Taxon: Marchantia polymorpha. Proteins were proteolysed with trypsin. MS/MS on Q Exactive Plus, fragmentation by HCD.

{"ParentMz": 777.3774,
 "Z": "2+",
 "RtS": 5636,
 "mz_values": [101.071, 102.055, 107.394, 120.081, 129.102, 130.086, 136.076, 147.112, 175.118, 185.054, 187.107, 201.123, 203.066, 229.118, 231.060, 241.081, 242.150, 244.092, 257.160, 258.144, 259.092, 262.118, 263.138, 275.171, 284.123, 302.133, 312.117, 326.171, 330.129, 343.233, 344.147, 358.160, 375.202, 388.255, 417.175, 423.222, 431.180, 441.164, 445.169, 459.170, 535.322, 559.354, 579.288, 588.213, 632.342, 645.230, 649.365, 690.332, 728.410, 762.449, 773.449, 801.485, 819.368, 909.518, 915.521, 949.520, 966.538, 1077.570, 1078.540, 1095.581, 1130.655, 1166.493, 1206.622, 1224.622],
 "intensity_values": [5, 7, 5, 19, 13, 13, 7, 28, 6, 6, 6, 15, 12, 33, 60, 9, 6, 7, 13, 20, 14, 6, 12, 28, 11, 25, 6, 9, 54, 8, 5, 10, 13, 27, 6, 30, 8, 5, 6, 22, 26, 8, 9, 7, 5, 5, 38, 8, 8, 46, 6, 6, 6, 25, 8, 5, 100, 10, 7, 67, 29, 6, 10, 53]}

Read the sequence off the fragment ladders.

With a charge of 2+, the precursor at m/z 777.3774 amounts to 1552.740 Da as a neutral molecule.

y ions in order from the C-terminus, measured from water plus a proton (19.018):
y1 147.112: +128.094 = K
y2 275.171: +128.059 = Q
y3 388.255: +113.084 = L/I
y4 535.322: +147.067 = F
y5 649.365: +114.043 = N
y6 762.449: +113.084 = L/I
y7 909.518: +147.069 = F
y8 966.538: +57.020 = G
y9 1095.581: +129.043 = E
y10 1224.622: +129.041 = E
Step from the last y ion to MH+: 329.13 = a stretch that the mass alone does not identify

b series, reading in from the N-terminus, initial value a proton (1.007):
b2 231.060: +230.053 = a gap consistent with D + D
b3 330.129: +99.069 = V
b4 459.170: +129.041 = E
b5 588.213: +129.043 = E
b6 645.230: +57.017 = G
b? 1166.493: +521.263 = a stretch that the mass alone does not identify
Step from the last b ion to MH+ less water: 369.24 = a stretch that the mass alone does not identify

What the steps support is <230.053>VEEGFLNFLQK; they leave the rest open. L stands for leucine or isoleucine, which have the same mass.

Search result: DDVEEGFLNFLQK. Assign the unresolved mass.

DD accounts for the 230.053 gap (calc. 230.054).
Its calculated mass is 1552.741 Da, and the precursor gives 1552.740.

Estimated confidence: 99%
Assignments: 147.112 is y(1), 275.171 is y(2), 388.255 is y(3), 535.322 is y(4), 649.365 is y(5), 762.449 is y(6), 909.518 is y(7), 966.538 is y(8), 1095.581 is y(9), 1224.622 is y(10), 231.060 is b(2), 330.129 is b(3), 459.170 is b(4), 588.213 is b(5), 645.230 is b(6), 1166.493 is b(10), 129.102 is y(1)-H2O, 130.086 is y(1)-NH3, 257.160 is y(2)-H2O, 258.144 is y(2)-NH3, 632.342 is y(5)-NH3, 949.520 is y(8)-NH3, 1077.570 is y(9)-H2O, 1206.622 is y(10)-H2O, 312.117 is b(3)-H2O, 441.164 is b(4)-H2O, 203.066 is a(2), 302.133 is a(3), 201.123 is int. VE-CO, 229.118 is int. VE, 241.081 is int. EE-H2O, 242.150 is int. LQ, 259.092 is int. EE, 262.118 is int. NF, 344.147 is int. DVE, 358.160 is int. VEE, 375.202 is int. FLN, 101.071 is immonium Q, 102.055 is immonium E, 120.081 is immonium F